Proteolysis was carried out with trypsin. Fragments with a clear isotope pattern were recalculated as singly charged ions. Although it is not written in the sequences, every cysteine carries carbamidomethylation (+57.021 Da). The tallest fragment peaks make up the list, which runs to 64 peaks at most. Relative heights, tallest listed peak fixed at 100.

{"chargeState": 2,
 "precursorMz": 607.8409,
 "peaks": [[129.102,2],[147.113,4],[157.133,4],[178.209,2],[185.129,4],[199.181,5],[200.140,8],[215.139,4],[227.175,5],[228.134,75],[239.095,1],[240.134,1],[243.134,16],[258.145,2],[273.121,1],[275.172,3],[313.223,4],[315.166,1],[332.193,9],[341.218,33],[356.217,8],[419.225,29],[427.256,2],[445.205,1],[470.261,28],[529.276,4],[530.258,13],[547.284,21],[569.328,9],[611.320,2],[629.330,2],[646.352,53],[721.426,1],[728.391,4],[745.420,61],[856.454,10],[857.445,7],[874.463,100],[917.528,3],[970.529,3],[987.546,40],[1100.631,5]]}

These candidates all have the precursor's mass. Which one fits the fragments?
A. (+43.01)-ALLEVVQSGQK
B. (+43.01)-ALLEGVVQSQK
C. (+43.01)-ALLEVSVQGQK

Pick A, (+43.01)-ALLEVVQSGQK.

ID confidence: 0.90
Ion assignments: 129.102 = y1-H2O; 147.113 = y1; 199.181 = internal-LL-CO; 200.140 = a2; 215.139 = internal-LE-CO; 227.175 = internal-LL; 228.134 = b2; 243.134 = internal-LE; 258.145 = y2-NH3; 273.121 = internal-QSG; 275.172 = y2; 313.223 = a3; 315.166 = y3-NH3; 332.193 = y3; 341.218 = b3; 356.217 = internal-LLE; 419.225 = y4; 470.261 = b4; 529.276 = y5-H2O; 530.258 = y5-NH3; 547.284 = y5; 569.328 = b5; 629.330 = y6-NH3; 646.352 = y6; 728.391 = y7-NH3; 745.420 = y7; 856.454 = y8-H2O; 874.463 = y8; 970.529 = y9-NH3; 987.546 = y9; 1100.631 = y10